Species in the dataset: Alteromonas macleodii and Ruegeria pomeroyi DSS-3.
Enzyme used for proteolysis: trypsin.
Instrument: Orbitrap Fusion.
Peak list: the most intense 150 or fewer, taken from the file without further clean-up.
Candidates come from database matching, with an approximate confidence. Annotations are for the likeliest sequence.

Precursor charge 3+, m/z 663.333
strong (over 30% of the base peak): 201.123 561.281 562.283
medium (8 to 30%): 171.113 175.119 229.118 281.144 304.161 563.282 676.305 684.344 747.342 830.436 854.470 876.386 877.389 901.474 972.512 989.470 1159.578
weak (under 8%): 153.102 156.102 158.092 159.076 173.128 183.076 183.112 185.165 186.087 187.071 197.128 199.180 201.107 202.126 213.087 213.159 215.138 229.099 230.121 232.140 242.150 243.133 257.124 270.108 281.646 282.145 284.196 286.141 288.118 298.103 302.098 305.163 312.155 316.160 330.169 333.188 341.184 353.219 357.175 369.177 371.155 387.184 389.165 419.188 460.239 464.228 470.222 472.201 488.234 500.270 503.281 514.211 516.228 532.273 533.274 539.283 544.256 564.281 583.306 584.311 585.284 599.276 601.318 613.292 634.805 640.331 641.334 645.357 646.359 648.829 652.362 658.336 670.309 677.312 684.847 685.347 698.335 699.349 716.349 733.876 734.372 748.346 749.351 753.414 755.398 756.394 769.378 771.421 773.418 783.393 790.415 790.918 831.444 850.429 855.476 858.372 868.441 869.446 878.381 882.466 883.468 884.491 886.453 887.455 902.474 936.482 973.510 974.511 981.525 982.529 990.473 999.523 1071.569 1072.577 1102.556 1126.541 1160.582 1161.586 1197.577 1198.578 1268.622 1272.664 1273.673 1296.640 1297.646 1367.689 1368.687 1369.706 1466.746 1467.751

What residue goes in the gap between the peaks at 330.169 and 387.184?
gap=57.015; residue=glycine (G); residue mass=57.021

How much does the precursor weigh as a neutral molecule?
Using (m/z − 1.00728) × 3, the mass is 1986.977 Da.

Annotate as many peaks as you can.
175.119 [y1], 232.140 [y2], 333.188 [y3], 464.228 [y4], 561.281 [y5], 281.144 [y5²⁺], 676.305 [y6], 747.342 [y7], 876.386 [y8], 989.470 [y9], 1102.556 [y10], 1159.578 [y11], 1272.664 [y12], 229.118 [b2], 330.169 [b3], 387.184 [b4], 516.228 [b5], 716.349 [b7], 886.453 [b9], 158.092 [y1-NH3], 316.160 [y3-NH3], 544.256 [y5-NH3], 858.372 [y8-H2O], 312.155 [b3-H2O], 369.177 [b4-H2O], 698.335 [b7-H2O], 868.441 [b9-H2O], 981.525 [b10-H2O], 201.123 [a2], 488.234 [a5], 159.076 [int. TG], 185.165 [int. VL-CO], 187.071 [int. GE], 197.128 [int. IT-H2O], 201.107 [int. PM-CO], 213.087 [int. DP], 213.159 [int. VL], 215.138 [int. IT], 229.099 [int. PM], 243.133 [int. IE], 270.108 [int. TGE-H2O], 284.196 [int. LGL], 288.118 [int. TGE], 389.165 [int. TGET], 202.126 [a2 isotope], 230.121 [b2 isotope], 281.646 [y5²⁺ isotope], 562.283 [y5 isotope], 563.282 [y5 2nd isotope], 564.281 [y5 3rd isotope], 677.312 [y6 isotope], 748.346 [y7 isotope], 749.351 [y7 2nd isotope], 869.446 [b9-H2O isotope], 877.389 [y8 isotope], 887.455 [b9 isotope], 982.529 [b10-H2O isotope], 990.473 [y9 isotope], 1160.582 [y11 isotope], 1161.586 [y11 2nd isotope], 1273.673 [y12 isotope]

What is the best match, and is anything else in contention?
DITGETVLGLIEADPMTGR
P(correct): 90%
Probably co-isolated: VAADDILRPGTEEVLVAAGQLIDER, 4+, precursor 663.36. Ions: 171.113 [b2], 242.150 [b3], 304.161 [y2], 357.175 [b4], 419.188 [y3], 472.201 [b5], 532.273 [y4], 585.284 [b6], 645.357 [y5], 773.418 [y6], 830.436 [y7], 854.470 [b8], 901.474 [y8], 972.512 [y9], 1466.746 [b14]